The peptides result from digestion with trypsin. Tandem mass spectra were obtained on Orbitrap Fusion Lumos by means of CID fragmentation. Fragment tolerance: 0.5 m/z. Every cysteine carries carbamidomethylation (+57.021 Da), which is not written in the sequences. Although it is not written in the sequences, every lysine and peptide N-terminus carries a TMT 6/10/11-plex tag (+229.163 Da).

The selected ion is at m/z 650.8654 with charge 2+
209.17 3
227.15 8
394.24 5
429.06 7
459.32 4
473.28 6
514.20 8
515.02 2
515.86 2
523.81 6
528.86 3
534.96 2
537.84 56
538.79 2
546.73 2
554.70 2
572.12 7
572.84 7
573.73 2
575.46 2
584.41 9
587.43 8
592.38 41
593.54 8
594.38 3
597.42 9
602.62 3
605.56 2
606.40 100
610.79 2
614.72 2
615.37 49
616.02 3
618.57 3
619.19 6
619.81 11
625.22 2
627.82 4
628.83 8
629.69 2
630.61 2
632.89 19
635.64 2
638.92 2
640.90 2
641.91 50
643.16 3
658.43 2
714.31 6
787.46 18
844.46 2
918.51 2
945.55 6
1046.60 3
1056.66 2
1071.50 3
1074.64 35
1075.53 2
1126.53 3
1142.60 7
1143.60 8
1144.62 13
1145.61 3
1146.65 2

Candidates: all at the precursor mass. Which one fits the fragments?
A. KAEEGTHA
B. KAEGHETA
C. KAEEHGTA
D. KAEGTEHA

The peptide is KAEGTEHA (D). Matched b and y ions: 10 for A, 8 for B, 7 for C and 13 for D.

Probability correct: 99%
Ion assignments: 227.15 = y2, 514.20 = y5, 643.16 = y6, 714.31 = y7, 587.43 = b1, 658.43 = b2, 787.46 = b3, 844.46 = b4, 945.55 = b5, 1074.64 = b6, 537.84 = b6++, 606.40 = b7++, 209.17 = y2-H2O, 625.22 = y6-H2O, 1056.66 = b6-H2O, 597.42 = b7-H2O++, 1046.60 = a6, 641.91 = precursor-H2O++, 515.02 = y5 isotope, 1075.53 = b6 isotope